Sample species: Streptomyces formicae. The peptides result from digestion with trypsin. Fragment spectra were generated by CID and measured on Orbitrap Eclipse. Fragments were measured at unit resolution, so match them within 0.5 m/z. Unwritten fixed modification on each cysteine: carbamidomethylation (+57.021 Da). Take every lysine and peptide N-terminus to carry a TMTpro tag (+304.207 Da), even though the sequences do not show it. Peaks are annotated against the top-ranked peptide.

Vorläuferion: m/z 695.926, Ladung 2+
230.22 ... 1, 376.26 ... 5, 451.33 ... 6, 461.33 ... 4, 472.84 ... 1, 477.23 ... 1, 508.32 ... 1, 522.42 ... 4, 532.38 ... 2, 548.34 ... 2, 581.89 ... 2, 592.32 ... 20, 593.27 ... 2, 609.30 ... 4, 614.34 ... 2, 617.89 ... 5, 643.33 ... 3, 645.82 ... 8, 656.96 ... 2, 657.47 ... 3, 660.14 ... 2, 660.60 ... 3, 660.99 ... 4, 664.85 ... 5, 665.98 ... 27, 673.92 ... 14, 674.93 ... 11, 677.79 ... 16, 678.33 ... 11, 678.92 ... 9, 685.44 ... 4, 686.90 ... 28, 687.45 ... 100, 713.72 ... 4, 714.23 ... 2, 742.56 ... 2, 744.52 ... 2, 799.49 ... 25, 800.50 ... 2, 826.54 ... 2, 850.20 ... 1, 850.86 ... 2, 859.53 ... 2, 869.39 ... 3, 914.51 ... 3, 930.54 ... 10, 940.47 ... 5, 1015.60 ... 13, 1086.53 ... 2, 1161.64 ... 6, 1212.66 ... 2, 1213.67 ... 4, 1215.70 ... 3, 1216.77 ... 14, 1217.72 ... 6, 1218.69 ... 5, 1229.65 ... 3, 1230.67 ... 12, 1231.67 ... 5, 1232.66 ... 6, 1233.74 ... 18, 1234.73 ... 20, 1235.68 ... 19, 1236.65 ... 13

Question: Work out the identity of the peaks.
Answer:
ion	m/z
y3	376.26
y9	930.54
b1	461.33
b2	532.38
b4	744.52
b7	1015.60
b9	1216.77
b5-NH3	826.54
parent-H2O 2+	686.90
b9 isotope	1217.72

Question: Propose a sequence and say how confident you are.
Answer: RALVVTASNR
Posterior probability: 99%

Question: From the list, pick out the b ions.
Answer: b1, b2, b4, b7 and b9.

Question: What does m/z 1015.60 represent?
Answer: The ion b7 accounts for m/z 1015.60: the first 7 residues (RALVVTA), charge 1+.